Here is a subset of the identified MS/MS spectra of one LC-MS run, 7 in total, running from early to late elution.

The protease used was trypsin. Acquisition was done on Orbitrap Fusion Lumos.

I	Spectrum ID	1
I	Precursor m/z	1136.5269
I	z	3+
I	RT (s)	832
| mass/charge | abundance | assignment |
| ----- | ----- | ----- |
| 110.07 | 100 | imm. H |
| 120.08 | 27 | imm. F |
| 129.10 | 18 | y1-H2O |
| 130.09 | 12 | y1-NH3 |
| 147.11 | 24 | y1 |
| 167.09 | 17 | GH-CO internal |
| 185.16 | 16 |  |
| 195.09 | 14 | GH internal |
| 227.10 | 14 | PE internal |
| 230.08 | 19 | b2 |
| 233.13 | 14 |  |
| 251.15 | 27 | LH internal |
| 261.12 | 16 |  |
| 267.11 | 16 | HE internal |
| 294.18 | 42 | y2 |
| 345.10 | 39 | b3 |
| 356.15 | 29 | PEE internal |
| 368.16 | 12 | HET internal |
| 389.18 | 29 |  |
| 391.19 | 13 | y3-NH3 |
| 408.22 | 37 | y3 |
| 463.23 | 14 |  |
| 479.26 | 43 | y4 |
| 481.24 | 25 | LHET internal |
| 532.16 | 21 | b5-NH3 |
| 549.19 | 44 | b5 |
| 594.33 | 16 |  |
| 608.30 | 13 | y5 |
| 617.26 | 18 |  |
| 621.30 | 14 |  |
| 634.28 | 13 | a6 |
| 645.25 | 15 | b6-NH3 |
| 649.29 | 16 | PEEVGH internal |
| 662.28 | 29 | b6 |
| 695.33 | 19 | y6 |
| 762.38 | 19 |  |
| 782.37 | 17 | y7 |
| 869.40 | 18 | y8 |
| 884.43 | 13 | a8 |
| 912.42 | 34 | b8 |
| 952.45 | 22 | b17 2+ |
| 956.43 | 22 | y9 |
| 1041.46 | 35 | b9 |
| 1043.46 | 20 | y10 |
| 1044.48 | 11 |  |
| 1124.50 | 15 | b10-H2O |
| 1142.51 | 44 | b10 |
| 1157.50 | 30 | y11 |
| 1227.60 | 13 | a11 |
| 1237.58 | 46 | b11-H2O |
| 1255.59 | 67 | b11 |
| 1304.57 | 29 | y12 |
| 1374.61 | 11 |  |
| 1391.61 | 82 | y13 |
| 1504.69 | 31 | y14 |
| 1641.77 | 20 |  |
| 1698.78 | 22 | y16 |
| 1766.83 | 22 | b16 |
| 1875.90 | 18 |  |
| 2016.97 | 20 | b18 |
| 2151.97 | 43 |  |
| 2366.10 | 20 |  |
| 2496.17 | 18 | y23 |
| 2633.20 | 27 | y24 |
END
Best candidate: DNDFGILHETLPEEVGHLSFNSSSSSEANFK
Conf.: 99%
Elemental formula: C148H219N39O54
Bond coverage: 25 of 30
Order taken from the database: D1-N2, F4-G5, P12-V15

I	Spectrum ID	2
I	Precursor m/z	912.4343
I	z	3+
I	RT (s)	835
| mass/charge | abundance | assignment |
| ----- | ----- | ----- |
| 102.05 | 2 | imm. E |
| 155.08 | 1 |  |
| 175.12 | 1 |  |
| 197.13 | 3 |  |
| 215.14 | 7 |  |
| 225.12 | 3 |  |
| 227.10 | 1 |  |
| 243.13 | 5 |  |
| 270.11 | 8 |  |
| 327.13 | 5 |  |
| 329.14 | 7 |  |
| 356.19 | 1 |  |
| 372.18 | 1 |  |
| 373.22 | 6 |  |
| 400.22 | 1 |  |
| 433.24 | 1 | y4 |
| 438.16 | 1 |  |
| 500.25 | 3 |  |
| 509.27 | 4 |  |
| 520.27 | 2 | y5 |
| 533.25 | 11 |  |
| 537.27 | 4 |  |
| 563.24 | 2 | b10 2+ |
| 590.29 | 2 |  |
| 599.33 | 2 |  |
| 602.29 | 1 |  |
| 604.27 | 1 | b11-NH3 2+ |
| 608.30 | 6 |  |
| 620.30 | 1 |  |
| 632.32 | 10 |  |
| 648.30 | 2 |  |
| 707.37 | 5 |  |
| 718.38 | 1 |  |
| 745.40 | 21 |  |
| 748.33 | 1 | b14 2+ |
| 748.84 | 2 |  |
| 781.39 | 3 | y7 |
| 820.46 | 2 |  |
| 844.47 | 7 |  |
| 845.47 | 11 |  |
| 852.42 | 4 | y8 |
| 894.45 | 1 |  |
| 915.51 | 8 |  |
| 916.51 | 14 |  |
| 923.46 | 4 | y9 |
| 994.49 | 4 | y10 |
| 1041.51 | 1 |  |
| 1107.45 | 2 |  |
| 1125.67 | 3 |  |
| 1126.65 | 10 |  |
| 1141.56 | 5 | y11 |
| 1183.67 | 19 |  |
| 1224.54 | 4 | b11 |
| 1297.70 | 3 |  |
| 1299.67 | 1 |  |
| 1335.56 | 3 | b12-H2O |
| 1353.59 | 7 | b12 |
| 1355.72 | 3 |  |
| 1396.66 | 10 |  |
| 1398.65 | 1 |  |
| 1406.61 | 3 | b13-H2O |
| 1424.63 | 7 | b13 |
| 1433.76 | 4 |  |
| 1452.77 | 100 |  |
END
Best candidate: QSLDSHDNVEVEAAVFAAANFSAQSK
Conf.: 90%
Elemental formula: C117H179N33O43
Bond coverage: 12 of 25
Order taken from the database: Q1-E10, N20-F21, A23-K26

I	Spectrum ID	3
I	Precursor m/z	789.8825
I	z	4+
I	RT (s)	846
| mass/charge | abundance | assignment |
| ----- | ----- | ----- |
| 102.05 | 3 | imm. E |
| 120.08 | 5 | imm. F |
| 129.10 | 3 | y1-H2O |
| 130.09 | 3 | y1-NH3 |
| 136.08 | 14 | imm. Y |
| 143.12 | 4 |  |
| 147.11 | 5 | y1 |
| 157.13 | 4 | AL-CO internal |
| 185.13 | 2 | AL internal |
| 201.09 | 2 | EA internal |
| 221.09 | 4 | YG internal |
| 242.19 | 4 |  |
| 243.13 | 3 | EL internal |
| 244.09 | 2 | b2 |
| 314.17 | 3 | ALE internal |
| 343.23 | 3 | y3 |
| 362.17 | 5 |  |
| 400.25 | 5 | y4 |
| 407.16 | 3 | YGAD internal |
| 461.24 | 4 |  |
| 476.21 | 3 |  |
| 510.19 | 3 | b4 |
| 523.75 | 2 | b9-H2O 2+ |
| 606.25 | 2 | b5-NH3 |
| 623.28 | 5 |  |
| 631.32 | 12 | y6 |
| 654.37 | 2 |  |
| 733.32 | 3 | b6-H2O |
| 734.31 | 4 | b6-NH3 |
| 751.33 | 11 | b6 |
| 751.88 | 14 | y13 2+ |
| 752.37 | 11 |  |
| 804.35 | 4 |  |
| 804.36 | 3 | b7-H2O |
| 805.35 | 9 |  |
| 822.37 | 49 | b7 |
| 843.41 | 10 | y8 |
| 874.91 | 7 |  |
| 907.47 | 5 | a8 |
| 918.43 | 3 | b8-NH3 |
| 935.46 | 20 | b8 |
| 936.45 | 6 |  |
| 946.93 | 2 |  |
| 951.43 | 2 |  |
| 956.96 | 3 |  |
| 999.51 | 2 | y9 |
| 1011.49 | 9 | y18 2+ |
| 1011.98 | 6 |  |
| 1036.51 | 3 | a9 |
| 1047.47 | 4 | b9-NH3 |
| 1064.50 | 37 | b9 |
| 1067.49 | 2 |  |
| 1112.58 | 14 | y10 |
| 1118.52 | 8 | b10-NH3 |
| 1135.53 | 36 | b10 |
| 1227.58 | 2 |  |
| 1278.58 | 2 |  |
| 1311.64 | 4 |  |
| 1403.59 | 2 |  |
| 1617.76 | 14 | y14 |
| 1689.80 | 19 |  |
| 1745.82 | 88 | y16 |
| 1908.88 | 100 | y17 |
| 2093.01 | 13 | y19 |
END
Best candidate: QDHELQALEAIYGADFQDLRPDAC(cam)GPVK
Conf.: 99%
Elemental formula: C137H210N38O46S
Bond coverage: 18 of 27
Order taken from the database: Q1-D2, H3-E4, L5-Q6, G13-A14, F16-D18, P21-D22, A23-C24, P26-V27

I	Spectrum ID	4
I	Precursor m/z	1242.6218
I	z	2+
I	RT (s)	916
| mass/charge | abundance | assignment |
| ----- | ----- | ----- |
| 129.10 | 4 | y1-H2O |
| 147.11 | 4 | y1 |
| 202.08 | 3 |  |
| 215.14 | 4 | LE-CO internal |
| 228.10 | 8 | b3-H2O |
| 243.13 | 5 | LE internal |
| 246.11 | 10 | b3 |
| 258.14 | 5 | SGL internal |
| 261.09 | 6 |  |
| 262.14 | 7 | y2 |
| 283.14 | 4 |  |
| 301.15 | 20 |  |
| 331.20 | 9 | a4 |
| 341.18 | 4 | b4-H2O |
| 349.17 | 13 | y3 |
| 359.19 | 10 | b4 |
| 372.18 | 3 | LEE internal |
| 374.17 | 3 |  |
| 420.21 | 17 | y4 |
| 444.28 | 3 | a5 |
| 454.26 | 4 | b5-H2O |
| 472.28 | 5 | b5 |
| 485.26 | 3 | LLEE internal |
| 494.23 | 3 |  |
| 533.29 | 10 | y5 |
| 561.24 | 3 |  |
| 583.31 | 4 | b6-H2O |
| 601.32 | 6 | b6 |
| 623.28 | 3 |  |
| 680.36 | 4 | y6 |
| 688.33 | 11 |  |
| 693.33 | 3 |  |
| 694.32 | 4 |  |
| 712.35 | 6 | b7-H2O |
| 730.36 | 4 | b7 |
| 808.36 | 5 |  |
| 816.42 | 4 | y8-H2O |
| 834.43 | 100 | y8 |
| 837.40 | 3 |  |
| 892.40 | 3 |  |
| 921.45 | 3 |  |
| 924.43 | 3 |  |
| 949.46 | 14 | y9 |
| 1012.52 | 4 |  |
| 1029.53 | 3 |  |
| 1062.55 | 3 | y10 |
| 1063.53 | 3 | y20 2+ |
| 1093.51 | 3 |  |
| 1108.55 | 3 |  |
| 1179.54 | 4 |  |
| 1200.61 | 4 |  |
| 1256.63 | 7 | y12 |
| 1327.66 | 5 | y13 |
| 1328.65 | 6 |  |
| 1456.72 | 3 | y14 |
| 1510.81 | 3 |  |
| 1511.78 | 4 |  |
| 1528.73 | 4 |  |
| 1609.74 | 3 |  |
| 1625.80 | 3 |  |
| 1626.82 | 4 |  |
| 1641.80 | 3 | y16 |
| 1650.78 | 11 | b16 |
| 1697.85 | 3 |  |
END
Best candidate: TSGLLEELNAEAGHLDPGFLASDK
Conf.: 99%
Elemental formula: C108H170N28O39
Bond coverage: 18 of 23
Order taken from the database: T1-G3, N9-A10, G13-H14, P17-G18

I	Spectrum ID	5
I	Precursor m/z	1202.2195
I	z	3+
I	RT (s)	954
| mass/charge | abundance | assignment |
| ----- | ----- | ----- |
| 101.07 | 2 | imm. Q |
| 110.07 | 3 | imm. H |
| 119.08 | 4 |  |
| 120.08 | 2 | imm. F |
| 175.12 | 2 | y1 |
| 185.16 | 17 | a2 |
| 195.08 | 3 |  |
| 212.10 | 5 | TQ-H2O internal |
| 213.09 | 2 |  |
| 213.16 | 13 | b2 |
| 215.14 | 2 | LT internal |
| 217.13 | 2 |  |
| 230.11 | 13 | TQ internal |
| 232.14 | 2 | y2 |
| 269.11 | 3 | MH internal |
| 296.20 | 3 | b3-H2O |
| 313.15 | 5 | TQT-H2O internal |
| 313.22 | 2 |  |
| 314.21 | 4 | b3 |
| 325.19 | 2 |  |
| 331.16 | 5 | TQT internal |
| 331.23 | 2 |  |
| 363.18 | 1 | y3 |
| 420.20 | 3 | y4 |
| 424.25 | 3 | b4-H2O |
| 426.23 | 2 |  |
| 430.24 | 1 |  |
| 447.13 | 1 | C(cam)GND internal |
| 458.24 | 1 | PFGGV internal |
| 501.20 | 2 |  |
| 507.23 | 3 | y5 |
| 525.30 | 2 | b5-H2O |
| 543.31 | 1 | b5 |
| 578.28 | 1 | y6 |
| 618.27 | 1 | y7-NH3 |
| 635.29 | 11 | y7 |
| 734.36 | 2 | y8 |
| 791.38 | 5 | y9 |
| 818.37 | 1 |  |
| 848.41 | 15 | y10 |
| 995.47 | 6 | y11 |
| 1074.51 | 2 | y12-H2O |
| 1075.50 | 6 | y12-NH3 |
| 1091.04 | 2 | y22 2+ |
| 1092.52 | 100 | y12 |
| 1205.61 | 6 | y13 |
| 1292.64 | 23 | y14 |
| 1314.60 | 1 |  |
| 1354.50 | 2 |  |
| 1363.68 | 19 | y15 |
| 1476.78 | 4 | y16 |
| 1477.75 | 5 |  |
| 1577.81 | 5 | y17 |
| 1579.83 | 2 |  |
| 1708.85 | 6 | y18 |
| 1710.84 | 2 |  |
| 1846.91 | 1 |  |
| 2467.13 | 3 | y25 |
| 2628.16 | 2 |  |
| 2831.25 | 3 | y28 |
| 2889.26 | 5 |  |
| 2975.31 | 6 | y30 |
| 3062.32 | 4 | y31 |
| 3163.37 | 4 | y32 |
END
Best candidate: VLTQTSSGGFC(cam)GNDGFMHMTLASLPFGGVGASGMGR
Conf.: 99%
Elemental formula: C153H238N44O49S4
Bond coverage: 26 of 35
Order taken from the database: V1-L2, S7-G8, G9-C11, G12-D14, G15-H18

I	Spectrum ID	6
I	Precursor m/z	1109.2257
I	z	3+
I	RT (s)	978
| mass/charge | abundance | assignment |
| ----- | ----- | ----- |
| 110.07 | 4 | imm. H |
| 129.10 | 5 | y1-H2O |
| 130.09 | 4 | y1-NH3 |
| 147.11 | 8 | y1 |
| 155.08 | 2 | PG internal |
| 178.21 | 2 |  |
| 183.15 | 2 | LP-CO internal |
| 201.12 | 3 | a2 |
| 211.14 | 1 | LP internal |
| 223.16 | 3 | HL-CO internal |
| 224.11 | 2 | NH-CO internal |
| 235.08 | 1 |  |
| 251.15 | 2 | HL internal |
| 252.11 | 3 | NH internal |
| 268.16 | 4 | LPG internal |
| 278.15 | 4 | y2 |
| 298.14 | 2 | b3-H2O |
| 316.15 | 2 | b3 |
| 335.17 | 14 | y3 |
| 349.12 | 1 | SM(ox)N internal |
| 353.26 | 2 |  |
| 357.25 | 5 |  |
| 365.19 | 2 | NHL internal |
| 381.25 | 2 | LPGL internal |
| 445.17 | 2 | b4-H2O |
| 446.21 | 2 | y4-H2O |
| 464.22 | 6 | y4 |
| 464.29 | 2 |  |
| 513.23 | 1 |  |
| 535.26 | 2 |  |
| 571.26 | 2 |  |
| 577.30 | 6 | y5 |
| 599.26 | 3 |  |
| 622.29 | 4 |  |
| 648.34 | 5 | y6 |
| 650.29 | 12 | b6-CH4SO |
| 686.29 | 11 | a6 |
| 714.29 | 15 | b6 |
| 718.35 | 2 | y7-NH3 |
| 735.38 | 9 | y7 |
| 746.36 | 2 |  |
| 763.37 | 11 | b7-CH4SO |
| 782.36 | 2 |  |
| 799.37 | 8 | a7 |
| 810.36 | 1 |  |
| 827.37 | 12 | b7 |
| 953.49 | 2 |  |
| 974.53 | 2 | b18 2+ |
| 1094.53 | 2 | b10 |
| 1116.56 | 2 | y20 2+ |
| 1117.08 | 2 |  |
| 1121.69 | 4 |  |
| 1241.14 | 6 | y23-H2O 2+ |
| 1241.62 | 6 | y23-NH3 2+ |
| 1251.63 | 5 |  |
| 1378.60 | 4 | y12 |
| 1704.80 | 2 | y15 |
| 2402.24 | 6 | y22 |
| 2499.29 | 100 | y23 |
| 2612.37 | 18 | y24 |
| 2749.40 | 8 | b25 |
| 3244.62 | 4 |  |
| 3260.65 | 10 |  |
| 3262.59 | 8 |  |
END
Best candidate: DISM(ox)NHLPGLLTSLLGLRPEC(cam)EQSALEGMK
Conf.: 90%
Elemental formula: C141H237N39O47S3
Bond coverage: 14 of 29
Order taken from the database: D1-S3, M4-H6, G9-L10, L11-L15, G16-R18, P19-Q23

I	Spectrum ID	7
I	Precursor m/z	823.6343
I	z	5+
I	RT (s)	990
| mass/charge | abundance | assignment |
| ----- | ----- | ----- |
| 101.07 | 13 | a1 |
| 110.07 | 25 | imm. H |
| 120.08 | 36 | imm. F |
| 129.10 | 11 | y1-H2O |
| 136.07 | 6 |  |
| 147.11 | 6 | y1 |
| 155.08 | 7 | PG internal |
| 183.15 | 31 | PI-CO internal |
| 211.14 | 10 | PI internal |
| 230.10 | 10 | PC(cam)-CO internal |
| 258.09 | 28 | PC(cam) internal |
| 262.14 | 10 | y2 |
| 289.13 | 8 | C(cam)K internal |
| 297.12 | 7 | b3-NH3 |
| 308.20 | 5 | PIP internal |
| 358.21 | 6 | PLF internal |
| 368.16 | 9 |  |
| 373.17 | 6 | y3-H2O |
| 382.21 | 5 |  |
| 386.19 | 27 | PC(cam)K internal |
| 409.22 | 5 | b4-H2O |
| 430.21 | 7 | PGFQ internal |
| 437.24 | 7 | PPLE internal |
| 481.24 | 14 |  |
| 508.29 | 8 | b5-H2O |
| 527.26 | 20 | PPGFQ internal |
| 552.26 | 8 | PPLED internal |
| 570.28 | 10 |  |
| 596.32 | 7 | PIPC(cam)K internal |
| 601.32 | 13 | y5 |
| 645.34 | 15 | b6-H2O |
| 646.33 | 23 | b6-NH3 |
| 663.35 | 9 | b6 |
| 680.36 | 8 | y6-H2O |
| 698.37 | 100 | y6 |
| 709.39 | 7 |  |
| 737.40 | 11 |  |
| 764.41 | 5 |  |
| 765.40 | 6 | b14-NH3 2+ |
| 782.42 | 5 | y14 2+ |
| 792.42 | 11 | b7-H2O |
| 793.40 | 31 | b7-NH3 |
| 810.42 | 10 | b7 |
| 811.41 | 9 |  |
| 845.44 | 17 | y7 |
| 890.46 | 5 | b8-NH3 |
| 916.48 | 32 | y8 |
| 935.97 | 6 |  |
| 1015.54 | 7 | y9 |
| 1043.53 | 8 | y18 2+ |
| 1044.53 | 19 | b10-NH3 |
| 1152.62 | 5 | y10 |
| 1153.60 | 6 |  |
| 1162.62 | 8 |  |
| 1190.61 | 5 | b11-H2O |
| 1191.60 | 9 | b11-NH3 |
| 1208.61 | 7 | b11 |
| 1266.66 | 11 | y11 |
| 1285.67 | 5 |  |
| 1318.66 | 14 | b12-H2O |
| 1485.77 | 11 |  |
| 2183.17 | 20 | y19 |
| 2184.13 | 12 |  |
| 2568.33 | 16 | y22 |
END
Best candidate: QANLVHFPPGFQPIPC(cam)KPLFFDLALNHVAFPPLEDK
Conf.: 90%
Elemental formula: C197H289N47O48S
Bond coverage: 16 of 35
Order taken from the database: Q1-H6, P8-F11, Q12-I14, P15-K17, L19-D22, L23-L25, P32-E34